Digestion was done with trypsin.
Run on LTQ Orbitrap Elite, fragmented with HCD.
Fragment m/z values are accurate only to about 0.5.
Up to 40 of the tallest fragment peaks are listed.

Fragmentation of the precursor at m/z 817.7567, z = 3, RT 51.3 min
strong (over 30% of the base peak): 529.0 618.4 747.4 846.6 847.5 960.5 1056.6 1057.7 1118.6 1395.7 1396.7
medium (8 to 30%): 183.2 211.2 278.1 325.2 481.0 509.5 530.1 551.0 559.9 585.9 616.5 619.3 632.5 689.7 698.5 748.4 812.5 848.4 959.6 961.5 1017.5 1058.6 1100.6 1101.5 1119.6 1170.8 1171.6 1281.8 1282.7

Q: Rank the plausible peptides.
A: DGRFIEEIGTYNPIVEPVQFK, 99%

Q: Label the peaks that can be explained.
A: b8(2+) = 481.0, b9(2+) = 509.5, y9(2+) = 529.0, b10-18(2+) = 551.0, b10(2+) = 559.9, y10(2+) = 585.9, y5 = 618.4, y5+i = 619.3, b11-18(2+) = 632.5, b12(2+) = 698.5, y6 = 747.4, y6+i = 748.4, y7 = 846.6, b7 = 847.5, b7+i = 848.4, y8 = 959.6, b8 = 960.5, b8+i = 961.5, b9 = 1017.5, y9 = 1056.6, y9+i = 1057.7, b10-18 = 1100.6, b10-18+i = 1101.5, b10 = 1118.6, b10+i = 1119.6, y10 = 1170.8, y10+i = 1171.6, b11 = 1281.8, b11+i = 1282.7, b12 = 1395.7, b12+i = 1396.7

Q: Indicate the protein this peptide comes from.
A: Small ribosomal subunit protein bS16 (rpsP, B8I7T2, Ruminiclostridium cellulolyticum), residues 30 to 50.